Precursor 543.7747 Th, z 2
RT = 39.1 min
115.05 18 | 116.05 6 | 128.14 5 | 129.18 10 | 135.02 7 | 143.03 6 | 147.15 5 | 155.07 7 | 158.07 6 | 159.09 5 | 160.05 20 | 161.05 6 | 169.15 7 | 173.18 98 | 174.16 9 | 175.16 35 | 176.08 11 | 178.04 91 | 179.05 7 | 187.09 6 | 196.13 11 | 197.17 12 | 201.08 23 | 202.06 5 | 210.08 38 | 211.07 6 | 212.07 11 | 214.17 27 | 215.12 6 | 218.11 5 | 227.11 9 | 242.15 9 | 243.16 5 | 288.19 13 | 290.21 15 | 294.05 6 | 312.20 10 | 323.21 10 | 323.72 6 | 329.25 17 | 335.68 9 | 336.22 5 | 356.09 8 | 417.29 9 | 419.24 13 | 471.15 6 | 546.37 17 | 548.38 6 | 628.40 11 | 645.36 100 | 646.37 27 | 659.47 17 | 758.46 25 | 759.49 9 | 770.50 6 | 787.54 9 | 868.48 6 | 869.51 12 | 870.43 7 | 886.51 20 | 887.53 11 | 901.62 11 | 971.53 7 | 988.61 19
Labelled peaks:
m/z 175.16: y1 +R
m/z 290.21: y2 +D
m/z 419.24: y3 +E
m/z 548.38: y4 +E
m/z 645.36: y5 +P
m/z 323.21: y5++
m/z 758.46: y6 +I
m/z 886.51: y7 +Q
m/z 201.08: b2 +SI
m/z 329.25: b3 +Q
m/z 158.07: y1-NH3
m/z 868.48: y7-H2O
m/z 869.51: y7-NH3
m/z 312.20: b3-NH3
m/z 173.18: a2
m/z 646.37: y5 isotope
m/z 759.49: y6 isotope
m/z 870.43: y7-NH3 isotope
m/z 887.53: y7 isotope
Plausible peptides:
1. SIQIPEEDR | 0.99
Theoretical neutral mass: 1085.5353 Da | Precursor error: -0.4 ppm | Share of listed intensity explained: 46%

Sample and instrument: Digestion of the proteins employed trypsin. Tandem mass spectra were obtained by HCD. Fragment tolerance: 0.5 m/z.